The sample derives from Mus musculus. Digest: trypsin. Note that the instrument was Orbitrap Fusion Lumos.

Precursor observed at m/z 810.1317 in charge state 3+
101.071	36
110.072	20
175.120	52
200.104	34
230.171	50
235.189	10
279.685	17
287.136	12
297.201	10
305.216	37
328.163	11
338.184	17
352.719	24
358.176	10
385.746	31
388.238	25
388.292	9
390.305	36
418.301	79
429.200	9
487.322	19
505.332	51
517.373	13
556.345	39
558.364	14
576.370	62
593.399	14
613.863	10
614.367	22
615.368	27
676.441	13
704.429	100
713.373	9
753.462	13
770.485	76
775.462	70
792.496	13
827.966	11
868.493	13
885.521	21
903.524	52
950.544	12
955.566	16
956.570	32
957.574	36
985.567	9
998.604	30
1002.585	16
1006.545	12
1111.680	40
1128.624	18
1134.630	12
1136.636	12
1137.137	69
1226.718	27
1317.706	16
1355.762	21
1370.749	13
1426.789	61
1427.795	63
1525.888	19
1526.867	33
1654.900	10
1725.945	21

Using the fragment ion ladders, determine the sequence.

Taking the precursor at m/z 810.1317 with its charge of 3+, we get a neutral mass of 2427.373 Da.

y series, C-terminal end first, starting from the mass of water plus a proton (19.018):
y1 175.120: +156.102 = R
y2 338.184: +163.064 = Y
y3 770.485: +432.301 = K(+304.21)
y4 885.521: +115.036 = D
y5 998.604: +113.083 = L/I
y6 1111.680: +113.076 = L/I
y7 1226.718: +115.038 = D
y8 1355.762: +129.044 = E
y9 1426.789: +71.027 = A
Subtract the last y ion from the whole peptide (MH+): 1001.59 = residues left unassigned

b ladder from the N-terminus, baseline proton = 1.007:
b1 418.301: +417.294 = L/I with the terminal +304.21
b2 505.332: +87.031 = S
b3 576.370: +71.038 = A
b4 704.429: +128.059 = Q
b5 775.462: +71.033 = A
b6 903.524: +128.062 = Q
b7 1002.585: +99.061 = V
b ion 1317.706: +315.121 = a mass that would fit E + W

Match = [TMTpro]-LSAQAQVAEDILDK[TMTpro]YR, mass (calc.) = 2427.362 Da. Caveat: nothing in these steps tells L from I.

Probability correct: 0.99
Peak identities: 101.071 [immonium Q], 175.120 [y1], 200.104 [internal-AQ], 287.136 [internal-SAQ], 305.216 [intact tag], 328.163 [internal-QAQ], 338.184 [y2], 358.176 [internal-SAQA], 385.746 [y3²⁺], 390.305 [a1], 418.301 [b1], 429.200 [internal-AEDI], 487.322 [b2-H2O], 505.332 [b2], 556.345 [y6²⁺], 558.364 [b3-H2O], 576.370 [b3], 613.863 [y7²⁺], 704.429 [b4], 753.462 [y3-NH3], 770.485 [y3], 775.462 [b5], 868.493 [y4-NH3], 885.521 [y4], 903.524 [b6], 985.567 [b7-NH3], 998.604 [y5], 1002.585 [b7], 1111.680 [y6], 1226.718 [y7], 1317.706 [b10], 1355.762 [y8], 1426.789 [y9], 1427.795 [y9 M+1], 1526.867 [b12-NH3]